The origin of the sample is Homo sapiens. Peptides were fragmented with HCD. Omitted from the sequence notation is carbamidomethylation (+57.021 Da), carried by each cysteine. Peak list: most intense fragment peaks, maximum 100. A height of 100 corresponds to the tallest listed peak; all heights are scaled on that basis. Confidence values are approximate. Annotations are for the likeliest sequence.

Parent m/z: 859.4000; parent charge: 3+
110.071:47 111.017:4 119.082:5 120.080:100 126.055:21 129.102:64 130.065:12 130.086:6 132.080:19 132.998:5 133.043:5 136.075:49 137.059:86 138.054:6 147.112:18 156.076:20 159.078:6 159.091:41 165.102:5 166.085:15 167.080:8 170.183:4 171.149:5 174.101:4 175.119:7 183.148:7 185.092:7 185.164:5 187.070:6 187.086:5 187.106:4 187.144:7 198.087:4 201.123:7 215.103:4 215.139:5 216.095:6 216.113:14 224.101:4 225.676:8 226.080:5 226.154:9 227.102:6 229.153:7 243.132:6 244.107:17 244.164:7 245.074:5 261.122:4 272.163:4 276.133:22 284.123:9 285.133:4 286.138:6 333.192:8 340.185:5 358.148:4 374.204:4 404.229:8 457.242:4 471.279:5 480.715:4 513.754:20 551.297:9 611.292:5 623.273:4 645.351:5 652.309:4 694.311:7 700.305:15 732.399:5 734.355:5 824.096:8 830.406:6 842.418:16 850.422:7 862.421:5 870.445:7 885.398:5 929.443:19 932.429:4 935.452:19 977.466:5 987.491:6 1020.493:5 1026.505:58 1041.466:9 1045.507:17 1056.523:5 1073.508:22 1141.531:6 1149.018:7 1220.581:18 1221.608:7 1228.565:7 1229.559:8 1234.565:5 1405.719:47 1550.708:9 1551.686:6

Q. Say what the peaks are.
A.
147.112: y1
333.192: y2
404.229: y3
551.297: y4
842.418: y7
929.443: y8
1026.505: y9
513.754: y9^2
1141.531: y10
1228.565: y11
1045.507: y18^2
244.107: b2
358.148: b3
700.305: b6
480.715: b8^2
1073.508: b9
1220.581: b10
1550.708: b13
129.102: y1-H2O
130.086: y1-NH3
216.113: a2
198.087: SGA-H2O internal
216.095: SGA internal
374.204: PYL internal
120.080: F immonium
136.075: Y immonium
159.091: W immonium
1229.559: y11 isotope

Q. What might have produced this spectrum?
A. GWNEGRPYLFQSDPSGAYFAWK (prob. 90%)

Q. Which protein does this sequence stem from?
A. Proteasome subunit alpha type-2 (PSMA2, P25787), residues 138 to 159.